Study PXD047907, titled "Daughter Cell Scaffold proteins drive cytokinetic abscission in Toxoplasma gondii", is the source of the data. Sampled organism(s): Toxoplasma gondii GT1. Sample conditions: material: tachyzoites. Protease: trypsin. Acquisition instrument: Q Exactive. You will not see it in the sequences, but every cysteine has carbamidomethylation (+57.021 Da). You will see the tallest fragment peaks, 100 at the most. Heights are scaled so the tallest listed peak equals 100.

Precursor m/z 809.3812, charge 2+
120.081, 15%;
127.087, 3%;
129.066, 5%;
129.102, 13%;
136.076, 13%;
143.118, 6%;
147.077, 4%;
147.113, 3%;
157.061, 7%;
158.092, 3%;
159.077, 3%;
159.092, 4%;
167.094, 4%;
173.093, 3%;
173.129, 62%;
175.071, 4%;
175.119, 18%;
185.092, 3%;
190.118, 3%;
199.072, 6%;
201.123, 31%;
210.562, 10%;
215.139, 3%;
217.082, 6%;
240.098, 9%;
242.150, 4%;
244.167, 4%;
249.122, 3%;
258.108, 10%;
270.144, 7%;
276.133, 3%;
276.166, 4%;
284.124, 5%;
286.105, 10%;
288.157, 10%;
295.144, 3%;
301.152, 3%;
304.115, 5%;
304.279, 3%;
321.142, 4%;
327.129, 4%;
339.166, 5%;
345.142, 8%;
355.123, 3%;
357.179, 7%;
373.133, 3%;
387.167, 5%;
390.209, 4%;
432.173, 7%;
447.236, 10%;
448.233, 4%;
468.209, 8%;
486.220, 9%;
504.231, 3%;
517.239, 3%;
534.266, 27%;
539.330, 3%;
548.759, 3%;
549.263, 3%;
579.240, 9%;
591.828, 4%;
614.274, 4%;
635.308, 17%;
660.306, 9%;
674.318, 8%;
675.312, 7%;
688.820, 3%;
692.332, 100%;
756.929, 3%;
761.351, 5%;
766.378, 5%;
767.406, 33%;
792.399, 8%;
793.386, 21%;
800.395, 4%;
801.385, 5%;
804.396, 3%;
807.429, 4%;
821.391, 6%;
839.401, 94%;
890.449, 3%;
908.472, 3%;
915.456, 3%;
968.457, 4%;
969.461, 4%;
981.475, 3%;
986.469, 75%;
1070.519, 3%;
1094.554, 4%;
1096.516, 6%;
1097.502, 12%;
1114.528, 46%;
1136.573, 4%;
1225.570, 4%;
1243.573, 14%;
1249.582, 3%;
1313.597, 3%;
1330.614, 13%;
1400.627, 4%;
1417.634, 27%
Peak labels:
y1	175.119
y2	276.166
y3	390.209
y4	447.236
y5	534.266
y6	635.308
y7	692.332
y8	839.401
y9	986.469
y10	1114.528
y11	1243.573
y12	1330.614
y13	1417.634
b2	201.123
b3	288.157
b5	504.231
y1-NH3	158.092
y5-NH3	517.239
y7-H2O	674.318
y7-NH3	675.312
y8-H2O	821.391
y9-H2O	968.457
y10-H2O	1096.516
y10-NH3	1097.502
y10-H2O++	548.759
y11-H2O	1225.570
b3-H2O	270.144
b4-H2O	357.179
b5-H2O	486.220
b6-H2O	614.274
b7-H2O	761.351
a2	173.129
SS-CO internal	147.077
SS-H2O internal	157.061
GT internal	159.077
SS internal	175.071
SE-H2O internal	199.072
SE internal	217.082
EQ-H2O internal	240.098
EQ internal	258.108
QF internal	276.133
SSE-H2O internal	286.105
FF internal	295.144
SSE internal	304.115
SEQ-H2O internal	327.129
SEQ internal	345.142
SSEQ internal	432.173
immonium F	120.081
y10-H2O++ M+1	549.263
y9-H2O M+1	969.461
Best match: SISSEQFFGTSGNTR (prob. 0.99)
Molecular formula: C68H104N20O26
Intensity explained: 73%
Bonds covered: 13 of 14
Residues whose order the peaks leave open: S1-I2